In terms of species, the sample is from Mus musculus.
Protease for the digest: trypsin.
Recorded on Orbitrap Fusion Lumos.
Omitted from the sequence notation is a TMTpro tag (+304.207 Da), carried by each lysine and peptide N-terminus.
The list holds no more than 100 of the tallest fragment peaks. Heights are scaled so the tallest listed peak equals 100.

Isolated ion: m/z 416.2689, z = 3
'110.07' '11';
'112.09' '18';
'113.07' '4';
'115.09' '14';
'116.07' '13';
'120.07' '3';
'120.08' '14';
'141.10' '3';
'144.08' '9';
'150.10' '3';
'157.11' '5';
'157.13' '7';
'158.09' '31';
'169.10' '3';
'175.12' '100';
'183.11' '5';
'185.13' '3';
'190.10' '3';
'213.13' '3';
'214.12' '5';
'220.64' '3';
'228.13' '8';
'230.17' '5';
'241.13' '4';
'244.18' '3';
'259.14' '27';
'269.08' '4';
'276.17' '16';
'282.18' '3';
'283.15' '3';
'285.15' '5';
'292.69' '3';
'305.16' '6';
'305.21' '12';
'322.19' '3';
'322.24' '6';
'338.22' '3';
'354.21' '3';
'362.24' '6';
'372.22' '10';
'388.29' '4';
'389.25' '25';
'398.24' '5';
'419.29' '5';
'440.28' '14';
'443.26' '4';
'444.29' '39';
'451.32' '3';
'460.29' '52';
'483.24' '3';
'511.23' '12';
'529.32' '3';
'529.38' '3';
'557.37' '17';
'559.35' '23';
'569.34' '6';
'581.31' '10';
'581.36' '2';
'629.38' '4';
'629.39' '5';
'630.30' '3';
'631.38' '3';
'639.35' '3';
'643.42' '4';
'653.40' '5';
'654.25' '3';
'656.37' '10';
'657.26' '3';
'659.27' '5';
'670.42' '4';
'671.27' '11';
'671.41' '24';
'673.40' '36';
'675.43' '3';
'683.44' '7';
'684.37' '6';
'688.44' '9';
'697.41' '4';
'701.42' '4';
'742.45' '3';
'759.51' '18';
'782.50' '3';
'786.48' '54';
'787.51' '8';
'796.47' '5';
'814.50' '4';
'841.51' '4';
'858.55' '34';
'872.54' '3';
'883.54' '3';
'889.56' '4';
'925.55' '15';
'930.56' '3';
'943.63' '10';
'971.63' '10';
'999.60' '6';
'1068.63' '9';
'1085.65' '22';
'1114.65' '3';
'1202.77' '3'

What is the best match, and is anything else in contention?
RLNVALTR (99%)

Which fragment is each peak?
112.09 R-NH3 immonium, 157.11 y1-H2O, 157.13 int. AL-CO, 158.09 y1-NH3, 175.12 y1, 185.13 int. AL, 214.12 int. NV, 228.13 int. LN, 259.14 y2-NH3, 276.17 y2, 285.15 int. NVA, 305.21 tag ion, 372.22 y3-NH3, 389.25 y3, 398.24 int. LNVA, 443.26 y4-NH3, 460.29 y4, 557.37 b2-NH3, 559.35 y5, 656.37 y6-NH3, 671.41 b3-NH3, 673.40 y6, 688.44 b3, 759.51 a4, 786.48 y7, 787.51 b4, 841.51 b5-NH3, 858.55 b5, 943.63 a6, 971.63 b6

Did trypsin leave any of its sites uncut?
The sequence shows 1: after R1.